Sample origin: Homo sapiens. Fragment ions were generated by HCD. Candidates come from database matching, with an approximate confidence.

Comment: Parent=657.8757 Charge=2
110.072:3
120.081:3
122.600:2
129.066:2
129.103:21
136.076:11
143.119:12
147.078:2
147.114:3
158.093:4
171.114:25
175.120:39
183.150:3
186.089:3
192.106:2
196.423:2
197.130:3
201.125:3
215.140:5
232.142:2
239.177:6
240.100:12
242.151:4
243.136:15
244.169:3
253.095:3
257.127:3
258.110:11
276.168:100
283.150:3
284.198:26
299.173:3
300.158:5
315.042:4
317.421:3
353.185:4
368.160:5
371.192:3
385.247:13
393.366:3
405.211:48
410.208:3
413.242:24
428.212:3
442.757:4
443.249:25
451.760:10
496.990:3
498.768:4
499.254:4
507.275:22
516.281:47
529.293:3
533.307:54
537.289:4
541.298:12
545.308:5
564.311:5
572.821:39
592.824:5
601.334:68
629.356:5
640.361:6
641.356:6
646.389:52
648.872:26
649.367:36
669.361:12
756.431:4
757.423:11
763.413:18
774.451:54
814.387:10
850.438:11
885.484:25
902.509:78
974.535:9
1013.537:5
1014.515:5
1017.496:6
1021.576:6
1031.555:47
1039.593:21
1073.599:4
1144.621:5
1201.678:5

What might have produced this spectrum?
LGLEQQLKETR [near certain, 99%]

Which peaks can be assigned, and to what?
143.119 [a2]; 158.093 [y1-NH3]; 171.114 [b2]; 175.120 [y1]; 215.140 [LE-CO internal]; 240.100 [EQ-H2O internal]; 242.151 [QL internal]; 243.136 [LE internal]; 257.127 [QQ internal]; 258.110 [EQ internal]; 276.168 [y2]; 284.198 [b3]; 300.158 [GLE internal]; 353.185 [LEQ-H2O internal]; 371.192 [LEQ internal]; 385.247 [a4]; 405.211 [y3]; 413.242 [b4]; 442.757 [y7-H2O²⁺]; 443.249 [y7-NH3²⁺]; 451.760 [y7²⁺]; 499.254 [LEQQ internal]; 507.275 [y8-H2O²⁺]; 516.281 [y8²⁺]; 533.307 [y4]; 541.298 [b5]; 564.311 [y9-NH3²⁺]; 572.821 [y9²⁺]; 592.824 [y10-NH3²⁺]; 601.334 [y10²⁺]; 646.389 [y5]; 648.872 [p-H2O²⁺]; 649.367 [p-NH3²⁺]; 669.361 [b6]; 757.423 [y6-NH3]; 774.451 [y6]; 885.484 [y7-NH3]; 902.509 [y7]; 1013.537 [y8-H2O]; 1021.576 [b9-H2O]; 1031.555 [y8]; 1039.593 [b9]